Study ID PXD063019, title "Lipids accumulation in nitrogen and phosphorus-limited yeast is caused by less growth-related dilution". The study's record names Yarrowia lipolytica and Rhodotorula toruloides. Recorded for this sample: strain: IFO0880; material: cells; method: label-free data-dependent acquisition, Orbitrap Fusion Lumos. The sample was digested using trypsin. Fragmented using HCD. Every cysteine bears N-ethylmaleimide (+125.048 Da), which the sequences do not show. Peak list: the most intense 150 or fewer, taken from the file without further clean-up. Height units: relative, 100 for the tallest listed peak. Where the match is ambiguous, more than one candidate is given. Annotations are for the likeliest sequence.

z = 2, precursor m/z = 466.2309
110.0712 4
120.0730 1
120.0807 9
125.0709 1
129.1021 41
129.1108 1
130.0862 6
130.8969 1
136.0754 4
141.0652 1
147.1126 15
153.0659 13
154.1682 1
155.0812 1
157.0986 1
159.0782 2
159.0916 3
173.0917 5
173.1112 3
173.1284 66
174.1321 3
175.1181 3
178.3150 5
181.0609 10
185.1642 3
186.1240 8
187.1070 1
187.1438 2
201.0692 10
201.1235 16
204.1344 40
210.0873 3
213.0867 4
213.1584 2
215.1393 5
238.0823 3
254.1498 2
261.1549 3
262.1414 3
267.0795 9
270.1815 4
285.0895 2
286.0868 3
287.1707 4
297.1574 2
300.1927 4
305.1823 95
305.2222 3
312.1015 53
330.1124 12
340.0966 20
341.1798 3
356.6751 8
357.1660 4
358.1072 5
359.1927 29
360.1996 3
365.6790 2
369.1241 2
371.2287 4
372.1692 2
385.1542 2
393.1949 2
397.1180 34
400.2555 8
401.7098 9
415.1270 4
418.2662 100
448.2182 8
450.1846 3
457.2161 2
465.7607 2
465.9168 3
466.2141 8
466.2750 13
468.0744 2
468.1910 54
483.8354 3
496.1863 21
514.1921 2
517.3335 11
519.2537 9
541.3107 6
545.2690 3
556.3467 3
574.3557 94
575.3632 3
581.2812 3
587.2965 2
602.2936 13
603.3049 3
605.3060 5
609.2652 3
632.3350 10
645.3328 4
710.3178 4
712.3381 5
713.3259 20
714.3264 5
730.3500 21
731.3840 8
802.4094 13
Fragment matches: 147.1126 [y1+ +K]; 204.1344 [y2+ +G]; 305.1823 [y3+ +T]; 418.2662 [y4+ +I]; 517.3335 [y5+ +V]; 574.3557 [y6+ +G]; 802.4094 [y7+ +C]; 401.7098 [y7++]; 358.1072 [b2+ +EC]; 415.1270 [b3+ +G]; 514.1921 [b4+ +V]; 129.1021 [y1-H2O+]; 130.0862 [y1-NH3+]; 186.1240 [y2-H2O+]; 187.1070 [y2-NH3+]; 287.1707 [y3-H2O+]; 400.2555 [y4-H2O+]; 201.1235 [y4-NH3++]; 556.3467 [y6-H2O+]; 393.1949 [y7-NH3++]; 340.0966 [b2-H2O+]; 397.1180 [b3-H2O+]; 496.1863 [b4-H2O+]; 609.2652 [b5-H2O+]; 710.3178 [b6-H2O+]; 330.1124 [a2+]; 141.0652 [internal TG-H2O]; 157.0986 [internal GV]; 159.0782 [internal TG]; 185.1642 [internal VI-CO]; 187.1438 [internal IT-CO]; 213.1584 [internal VI]; 215.1393 [internal IT]; 270.1815 [internal GVI]; 286.0868 [internal CG]; 371.2287 [internal GVIT]; 385.1542 [internal CGV]; 575.3632 [y6+ 13C]
Proposed sequence: ECGVITGK
Confidence: 99%
Calculated mass: 930.4481 Da
Bonds covered: 7 of 7
Measured neutral mass: 930.447 Da
Stretches of unproven order: none